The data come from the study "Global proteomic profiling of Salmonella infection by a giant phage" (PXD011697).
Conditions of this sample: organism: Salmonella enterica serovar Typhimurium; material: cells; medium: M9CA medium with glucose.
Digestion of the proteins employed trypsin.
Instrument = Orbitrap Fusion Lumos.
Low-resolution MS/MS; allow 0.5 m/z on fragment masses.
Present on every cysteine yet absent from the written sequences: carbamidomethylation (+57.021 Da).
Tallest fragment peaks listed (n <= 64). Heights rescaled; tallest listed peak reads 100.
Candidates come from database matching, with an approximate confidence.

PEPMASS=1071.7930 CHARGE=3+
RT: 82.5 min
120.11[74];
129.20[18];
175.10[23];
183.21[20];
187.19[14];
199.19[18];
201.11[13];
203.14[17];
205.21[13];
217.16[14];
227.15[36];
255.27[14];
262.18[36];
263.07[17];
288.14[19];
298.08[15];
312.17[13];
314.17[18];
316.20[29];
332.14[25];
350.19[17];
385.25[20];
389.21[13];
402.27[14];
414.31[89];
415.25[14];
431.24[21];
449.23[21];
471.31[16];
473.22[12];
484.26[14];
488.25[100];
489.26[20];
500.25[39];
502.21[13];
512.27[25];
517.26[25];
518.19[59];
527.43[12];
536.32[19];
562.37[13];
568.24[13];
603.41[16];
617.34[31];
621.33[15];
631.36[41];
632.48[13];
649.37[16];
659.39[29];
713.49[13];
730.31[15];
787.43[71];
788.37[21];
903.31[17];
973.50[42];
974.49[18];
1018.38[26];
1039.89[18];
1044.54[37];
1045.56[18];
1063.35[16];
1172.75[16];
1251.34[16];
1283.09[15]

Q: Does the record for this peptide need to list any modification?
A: Yes. Modification entry: oxidation on M16.

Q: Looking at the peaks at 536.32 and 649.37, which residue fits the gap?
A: Gap 113.05: leucine or isoleucine (L/I), residue mass 113.08.

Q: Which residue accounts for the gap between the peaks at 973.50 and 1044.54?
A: With a residue mass of 71.04, alanine (A) matches the gap of 71.04.

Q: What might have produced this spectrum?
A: EGFDSLPESSEEEDDM(+15.99)LDKAWGLEPESR
ID confidence: 99%

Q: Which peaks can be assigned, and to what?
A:
120.11,Imm-F
175.10,y1
187.19,b2
262.18,y2
316.20,b3-H2O
431.24,b4-H2O
449.23,b4
488.25,y4
489.26,y4 M+1
518.19,b5-H2O
536.32,b5
617.34,y5
621.33,a6
631.36,b6-H2O
632.48,b6-H2O M+1
649.37,b6
730.31,y6
787.43,y7
788.37,y7 M+1
973.50,y8
974.49,y8 M+1
1018.38,y17++
1044.54,y9
1045.56,y9 M+1
1172.75,y10
1283.09,y22++

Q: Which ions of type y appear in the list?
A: y1, y2, y4, y5, y6, y7, y8, y9, y10, y17 and y22.

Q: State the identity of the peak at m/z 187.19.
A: The signal at m/z 187.19 corresponds to b2, namely the first 2 residues (EG), charge 1+.